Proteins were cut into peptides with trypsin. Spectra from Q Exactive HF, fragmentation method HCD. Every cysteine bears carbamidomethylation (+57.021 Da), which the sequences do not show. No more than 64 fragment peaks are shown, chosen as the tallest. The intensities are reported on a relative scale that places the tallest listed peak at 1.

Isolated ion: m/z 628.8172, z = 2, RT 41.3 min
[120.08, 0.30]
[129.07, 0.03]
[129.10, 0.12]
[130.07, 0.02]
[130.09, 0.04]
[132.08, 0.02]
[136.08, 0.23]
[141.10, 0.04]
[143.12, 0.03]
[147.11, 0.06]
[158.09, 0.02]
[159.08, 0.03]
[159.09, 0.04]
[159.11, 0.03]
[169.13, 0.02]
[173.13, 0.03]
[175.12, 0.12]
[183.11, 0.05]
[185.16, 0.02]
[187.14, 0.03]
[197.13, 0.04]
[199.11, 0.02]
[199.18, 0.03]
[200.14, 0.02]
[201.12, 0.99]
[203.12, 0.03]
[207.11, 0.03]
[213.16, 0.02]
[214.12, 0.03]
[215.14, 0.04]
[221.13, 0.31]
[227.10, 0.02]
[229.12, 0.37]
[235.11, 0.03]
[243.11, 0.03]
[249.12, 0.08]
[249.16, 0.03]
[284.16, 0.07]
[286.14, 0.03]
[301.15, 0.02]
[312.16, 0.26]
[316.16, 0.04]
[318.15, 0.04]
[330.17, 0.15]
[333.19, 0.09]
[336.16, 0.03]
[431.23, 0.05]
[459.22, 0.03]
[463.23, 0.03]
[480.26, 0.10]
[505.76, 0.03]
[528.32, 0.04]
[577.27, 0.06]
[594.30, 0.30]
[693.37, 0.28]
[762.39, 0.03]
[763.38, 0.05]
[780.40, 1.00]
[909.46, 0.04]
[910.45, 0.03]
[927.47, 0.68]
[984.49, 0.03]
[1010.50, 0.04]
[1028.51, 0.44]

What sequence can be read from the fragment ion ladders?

Charge 2+ and m/z 628.8172 put the neutral mass of the precursor at 1255.620 Da.

Starting from water plus a proton (19.018), the y series reads from the C-terminus:
y1 175.12: +156.10 = R
y3 333.19: +158.07 = a gap (could be A + S, or G + T, in either order)
y4 480.26: +147.07 = F
y5 594.30: +114.04 = N
y6 693.37: +99.07 = V
y7 780.40: +87.03 = S
y8 927.47: +147.07 = F
y9 1028.51: +101.04 = T
Step from the last y ion to MH+: 228.12 = a gap (could be D + L/I, or E + V, in either order)

Reading the b ions from the N-terminus, with a proton (1.007) as the start:
b2 229.12: +228.11 = a gap (could be D + L/I, or E + V, or M + P, in either order)
b3 330.17: +101.05 = T

These singly charged ions give only part of the sequence: [228.11]TFSVNF[158.07]R.

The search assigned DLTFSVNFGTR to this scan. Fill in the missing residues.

228.11: DL, 228.111 by calculation
158.07: GT, 158.069 by calculation
Peptide mass: 1255.620 Da (calculated).

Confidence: 99%
Peak labels: 120.08 -> imm. F; 158.09 -> y1-NH3; 159.08 -> int GT; 175.12 -> y1; 187.14 -> int LT-CO; 197.13 -> int LT-H2O; 201.12 -> a2; 207.11 -> int FS-CO; 214.12 -> int VN; 215.14 -> int LT; 221.13 -> int TF-CO; 229.12 -> b2; 235.11 -> int FS; 249.12 -> int TF; 312.16 -> b3-H2O; 316.16 -> y3-NH3; 318.15 -> int TFS-H2O; 330.17 -> b3; 333.19 -> y3; 336.16 -> int TFS; 459.22 -> b4-H2O; 463.23 -> y4-NH3; 480.26 -> y4; 505.76 -> y9-H2O++; 577.27 -> y5-NH3; 594.30 -> y5; 693.37 -> y6; 762.39 -> y7-H2O; 763.38 -> y7-NH3; 780.40 -> y7; 909.46 -> y8-H2O; 910.45 -> y8-NH3; 927.47 -> y8; 1010.50 -> y9-H2O; 1028.51 -> y9